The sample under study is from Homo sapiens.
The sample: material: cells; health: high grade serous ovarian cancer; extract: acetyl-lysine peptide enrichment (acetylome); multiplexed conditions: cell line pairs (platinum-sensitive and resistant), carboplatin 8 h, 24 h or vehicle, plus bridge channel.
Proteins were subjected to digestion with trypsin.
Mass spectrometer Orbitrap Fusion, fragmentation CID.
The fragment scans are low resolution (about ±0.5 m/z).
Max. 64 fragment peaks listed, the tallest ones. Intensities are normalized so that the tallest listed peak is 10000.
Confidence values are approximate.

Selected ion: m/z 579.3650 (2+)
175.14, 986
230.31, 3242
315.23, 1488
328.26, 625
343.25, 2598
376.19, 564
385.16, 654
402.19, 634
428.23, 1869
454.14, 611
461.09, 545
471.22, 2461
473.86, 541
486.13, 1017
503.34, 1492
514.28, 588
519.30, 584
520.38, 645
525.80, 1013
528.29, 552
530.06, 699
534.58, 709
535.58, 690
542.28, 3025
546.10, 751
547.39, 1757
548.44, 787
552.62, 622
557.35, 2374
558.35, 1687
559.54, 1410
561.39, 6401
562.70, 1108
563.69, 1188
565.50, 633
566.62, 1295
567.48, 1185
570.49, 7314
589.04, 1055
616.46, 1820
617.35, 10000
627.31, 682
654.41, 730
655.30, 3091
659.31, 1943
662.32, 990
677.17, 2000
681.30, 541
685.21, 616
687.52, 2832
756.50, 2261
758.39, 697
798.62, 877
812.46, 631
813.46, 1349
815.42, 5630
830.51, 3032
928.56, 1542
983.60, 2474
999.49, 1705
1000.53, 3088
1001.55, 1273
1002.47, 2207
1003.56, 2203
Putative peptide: [+229.1629]-IQAITGK[+42.0106]R
Confidence in the match: 99%
Modifications: a TMT 6/10/11-plex tag on the N-terminus and acetylation on K7; Elemental formula: C48[13C]4H93N14[15N]O14; Calculated mass: 1156.7131 Da; Precursor mass error: +2.0 ppm; Matched intensity: 38%; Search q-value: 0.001; Source protein: Bromodomain adjacent to zinc finger domain protein 2A (BAZ2A, Q9UIF9); Location: 645-652; Precursor neutral mass: 1156.715 Da; Residues the ladder does not order: none
Identified fragments: 175.14 (y1) | 315.23 (a1) | 328.26 (y2-NH3) | 343.25 (b1) | 385.16 (y3-NH3) | 402.19 (y3) | 454.14 (b2-NH3) | 471.22 (b2) | 503.34 (y4) | 514.28 (a3) | 542.28 (b3) | 570.49 (precursor-H2O^2+) | 616.46 (y5) | 655.30 (b4) | 687.52 (y6) | 756.50 (b5) | 813.46 (b6) | 815.42 (y7) | 983.60 (b7)